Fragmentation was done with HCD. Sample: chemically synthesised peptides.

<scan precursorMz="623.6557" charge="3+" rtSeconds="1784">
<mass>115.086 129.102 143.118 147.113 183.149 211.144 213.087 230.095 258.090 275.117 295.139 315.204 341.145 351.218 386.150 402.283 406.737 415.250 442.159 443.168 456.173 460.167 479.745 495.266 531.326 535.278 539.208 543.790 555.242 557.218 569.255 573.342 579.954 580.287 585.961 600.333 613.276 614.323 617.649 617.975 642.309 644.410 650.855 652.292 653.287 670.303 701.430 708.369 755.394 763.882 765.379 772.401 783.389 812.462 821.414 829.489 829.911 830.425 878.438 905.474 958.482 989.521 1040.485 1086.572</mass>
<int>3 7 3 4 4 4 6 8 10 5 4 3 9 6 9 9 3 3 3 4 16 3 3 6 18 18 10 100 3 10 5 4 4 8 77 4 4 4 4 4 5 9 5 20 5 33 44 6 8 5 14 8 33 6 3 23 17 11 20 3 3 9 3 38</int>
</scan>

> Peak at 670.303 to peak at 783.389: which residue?
The gap is 113.086, which matches leucine or isoleucine (L/I), residue mass 113.084.

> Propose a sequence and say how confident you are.
IPDQDTIPC(cam)QGIEVRK, probability 99%

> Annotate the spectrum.
147.11	y1
402.28	y3
531.33	y4
644.41	y5
701.43	y6
351.22	y6++
829.49	y7
415.25	y7++
989.52	y8
495.27	y8++
1086.57	y9
543.79	y9++
600.33	y10++
650.86	y11++
708.37	y12++
772.40	y13++
829.91	y14++
878.44	y15++
585.96	y15+++
211.14	b2
569.26	b5
670.30	b6
783.39	b7
129.10	y1-H2O
812.46	y7-NH3
406.74	y7-NH3++
535.28	y9-NH3++
763.88	y13-NH3++
652.29	b6-H2O
765.38	b7-H2O
183.15	a2
642.31	a6
755.39	a7
617.65	precursor-H2O+++
617.98	precursor-NH3+++
213.09	internal-PD
230.10	internal-PC(cam)-CO
258.09	internal-PC(cam)
341.15	internal-PDQ
386.15	internal-PC(cam)Q
443.17	internal-PC(cam)QG
456.17	internal-PDQD
460.17	internal-DQDT
557.22	internal-PDQDT